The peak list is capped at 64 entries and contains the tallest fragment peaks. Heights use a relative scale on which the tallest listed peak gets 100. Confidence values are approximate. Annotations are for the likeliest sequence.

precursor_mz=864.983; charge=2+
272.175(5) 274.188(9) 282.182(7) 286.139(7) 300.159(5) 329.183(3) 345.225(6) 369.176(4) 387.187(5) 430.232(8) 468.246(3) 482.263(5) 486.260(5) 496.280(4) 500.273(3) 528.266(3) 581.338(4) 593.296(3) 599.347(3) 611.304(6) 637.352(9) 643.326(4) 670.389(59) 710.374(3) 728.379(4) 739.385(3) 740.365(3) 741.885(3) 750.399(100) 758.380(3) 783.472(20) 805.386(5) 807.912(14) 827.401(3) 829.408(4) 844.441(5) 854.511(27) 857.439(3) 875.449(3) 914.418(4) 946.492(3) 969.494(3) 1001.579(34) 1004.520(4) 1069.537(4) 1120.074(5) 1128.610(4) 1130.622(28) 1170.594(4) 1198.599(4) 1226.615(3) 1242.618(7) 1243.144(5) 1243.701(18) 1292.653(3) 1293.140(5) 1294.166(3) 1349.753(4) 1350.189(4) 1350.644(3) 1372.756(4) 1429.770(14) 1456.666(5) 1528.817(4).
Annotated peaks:
m/z 274.19: y2
m/z 345.23: y3
m/z 670.39: y6
m/z 783.47: y7
m/z 854.51: y8
m/z 1001.58: y9
m/z 1130.62: y10
m/z 1243.70: y11
m/z 1372.76: y12
m/z 1429.77: y13
m/z 1528.82: y14
m/z 486.26: b5
m/z 599.35: b6
m/z 728.38: b7
m/z 875.45: b8
m/z 946.49: b9
m/z 282.18: b3-18
m/z 468.25: b5-18
m/z 581.34: b6-18
m/z 710.37: b7-18
m/z 857.44: b8-18
m/z 286.14: int VGE
m/z 387.19: int TVGE
m/z 496.28: int PLDAV
Interpretation: VTVGELEFAIPLDAVR (prob. 99%)
Modified residues: none
Matched intensity: 50%
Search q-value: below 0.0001

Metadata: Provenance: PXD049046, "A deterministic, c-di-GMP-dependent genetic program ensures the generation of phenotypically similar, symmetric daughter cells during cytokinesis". The sample originates from Myxococcus xanthus. The sample: material: cells; treatment: biotin 100 µM and cephalexin 35 µg/ml; time: 4 h; medium: 1% CTT liquid medium; extract: streptavidin enrichment of biotinylated proteins, on-bead tryptic digest. Enzymatic digestion was performed using trypsin. Acquired on Orbitrap Exploris 480 with HCD.